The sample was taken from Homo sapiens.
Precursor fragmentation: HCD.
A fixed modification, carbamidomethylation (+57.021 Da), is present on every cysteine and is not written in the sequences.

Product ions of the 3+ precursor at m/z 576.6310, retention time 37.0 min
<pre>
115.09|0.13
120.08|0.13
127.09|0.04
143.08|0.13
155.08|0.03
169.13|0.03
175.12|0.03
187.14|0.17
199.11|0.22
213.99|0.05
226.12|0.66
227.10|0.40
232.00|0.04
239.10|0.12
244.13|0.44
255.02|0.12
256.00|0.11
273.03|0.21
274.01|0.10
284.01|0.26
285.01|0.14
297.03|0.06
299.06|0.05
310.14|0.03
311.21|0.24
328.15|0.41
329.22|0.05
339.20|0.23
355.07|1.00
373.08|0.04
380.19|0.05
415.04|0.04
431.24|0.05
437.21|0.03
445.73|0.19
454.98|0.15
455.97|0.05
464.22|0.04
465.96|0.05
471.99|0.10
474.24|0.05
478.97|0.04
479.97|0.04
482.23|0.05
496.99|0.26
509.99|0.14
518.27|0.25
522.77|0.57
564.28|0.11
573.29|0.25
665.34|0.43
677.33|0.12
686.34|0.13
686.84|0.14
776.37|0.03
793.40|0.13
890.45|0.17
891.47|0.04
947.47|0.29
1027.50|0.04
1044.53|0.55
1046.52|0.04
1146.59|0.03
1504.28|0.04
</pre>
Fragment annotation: 175.12 [y1], 431.24 [y3], 518.27 [y4], 665.34 [y5], 793.40 [y6], 890.45 [y7], 445.73 [y7++], 947.47 [y8], 474.24 [y8++], 1044.53 [y9], 522.77 [y9++], 573.29 [y10++], 686.34 [y12++], 143.08 [b2], 244.13 [b3], 776.37 [y6-NH3], 437.21 [y7-NH3++], 1027.50 [y9-NH3], 564.28 [y10-H2O++], 677.33 [y12-H2O++], 226.12 [b3-H2O], 339.20 [b4-H2O], 1046.52 [b11-NH3], 115.09 [a2], 127.09 [internal PG-CO], 155.08 [internal PG], 199.11 [internal TP], 227.10 [internal PE], 310.14 [internal PET-H2O], 328.15 [internal PET], 380.19 [internal PGPQ], 482.23 [internal PETPG], 120.08 [imm(F)], 686.84 [y12++ 13C]
Best hit: AATIPETPGPQFSQQR [99%]
PTMs: none
Calculated monoisotopic mass: 1726.8638 Da
Error: +4.2 ppm
Share of listed intensity explained: 63%
Cleavages seen: 12 of 15
Protein: Z-DNA-binding protein 1 (ZBP1, Q9H171)
Taxon: Homo sapiens
Observed mass: 1726.871 Da
Order not shown by the fragments: P5-E6